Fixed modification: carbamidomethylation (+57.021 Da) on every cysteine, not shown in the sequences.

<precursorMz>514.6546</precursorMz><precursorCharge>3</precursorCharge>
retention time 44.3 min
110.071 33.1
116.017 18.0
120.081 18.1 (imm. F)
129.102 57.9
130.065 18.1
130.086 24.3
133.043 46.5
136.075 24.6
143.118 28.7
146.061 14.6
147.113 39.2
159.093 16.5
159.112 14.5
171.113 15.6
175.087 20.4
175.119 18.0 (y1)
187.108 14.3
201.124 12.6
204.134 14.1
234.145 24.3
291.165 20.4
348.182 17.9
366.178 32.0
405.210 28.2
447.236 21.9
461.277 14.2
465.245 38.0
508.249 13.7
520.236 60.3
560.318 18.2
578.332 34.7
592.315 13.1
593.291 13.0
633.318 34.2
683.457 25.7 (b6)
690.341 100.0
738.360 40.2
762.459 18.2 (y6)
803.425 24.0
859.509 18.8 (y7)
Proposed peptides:
* VVRSLKPDFVLIR (confidence 0.90)
PTMs: none
Formula: C72H124N20O17
Error: -2.2 ppm
Matched intensity: 9%
Backbone bonds with an ion: 3 of 12
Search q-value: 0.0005

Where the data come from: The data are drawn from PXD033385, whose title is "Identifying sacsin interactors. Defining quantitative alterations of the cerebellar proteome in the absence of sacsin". The study's record names Homo sapiens and Mus musculus. Mouse cerebellum lysed in 8 M urea, in-solution trypsin digestion, label-free nLC-ESI-MS/MS on Orbitrap Exploris 480; sacsin immunoprecipitation eluates from differentiated SH-SY5Y cells analysed on Q Exactive HF. Sample conditions: strain: C57BL/6; material: cerebellum; genotype: wild type; extract: whole tissue lysate (8 M urea); method: Orbitrap Exploris 480. Proteolysis: trypsin. Peptide fragmentation: HCD.